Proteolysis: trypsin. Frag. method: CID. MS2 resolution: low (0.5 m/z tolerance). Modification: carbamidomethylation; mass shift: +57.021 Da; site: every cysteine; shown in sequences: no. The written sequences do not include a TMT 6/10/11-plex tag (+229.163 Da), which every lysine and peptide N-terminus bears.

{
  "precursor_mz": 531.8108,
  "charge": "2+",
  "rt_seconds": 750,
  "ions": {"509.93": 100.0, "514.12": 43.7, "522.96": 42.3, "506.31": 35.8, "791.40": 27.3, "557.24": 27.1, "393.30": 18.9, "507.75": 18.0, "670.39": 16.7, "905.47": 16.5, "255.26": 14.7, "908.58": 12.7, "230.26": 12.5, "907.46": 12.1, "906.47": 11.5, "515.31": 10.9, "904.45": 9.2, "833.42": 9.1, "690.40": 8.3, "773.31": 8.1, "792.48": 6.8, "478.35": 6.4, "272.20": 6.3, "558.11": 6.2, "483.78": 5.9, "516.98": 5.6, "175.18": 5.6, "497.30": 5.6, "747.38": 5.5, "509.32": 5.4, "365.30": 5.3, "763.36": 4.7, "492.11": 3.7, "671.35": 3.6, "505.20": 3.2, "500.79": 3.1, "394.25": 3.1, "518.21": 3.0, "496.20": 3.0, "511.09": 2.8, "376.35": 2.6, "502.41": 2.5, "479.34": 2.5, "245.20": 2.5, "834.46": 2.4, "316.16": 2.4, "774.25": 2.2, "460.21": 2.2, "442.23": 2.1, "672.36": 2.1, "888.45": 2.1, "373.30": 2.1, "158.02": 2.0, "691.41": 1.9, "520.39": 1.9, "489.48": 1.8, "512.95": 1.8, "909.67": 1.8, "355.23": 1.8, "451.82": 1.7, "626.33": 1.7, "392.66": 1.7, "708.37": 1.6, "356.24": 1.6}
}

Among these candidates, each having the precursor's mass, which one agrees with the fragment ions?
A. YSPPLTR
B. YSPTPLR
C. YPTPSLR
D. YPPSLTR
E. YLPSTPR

Selected: E, YLPSTPR. In terms of matched b and y ions, the counts are 4 for A, 4 for B, 4 for C, 4 for D and 12 for E.

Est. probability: 99%
Fragment matches: 158.02 is y1-NH3 | 175.18 is y1 | 272.20 is y2 | 365.30 is a1 | 373.30 is y3 | 393.30 is b1 | 394.25 is b1 isotope | 442.23 is y4-H2O | 460.21 is y4 | 478.35 is a2 | 506.31 is b2 | 522.96 is p-H2O²⁺ | 557.24 is y5 | 558.11 is y5 isotope | 670.39 is y6 | 671.35 is y6 isotope | 690.40 is b4 | 691.41 is b4 isotope | 791.40 is b5 | 792.48 is b5 isotope | 888.45 is b6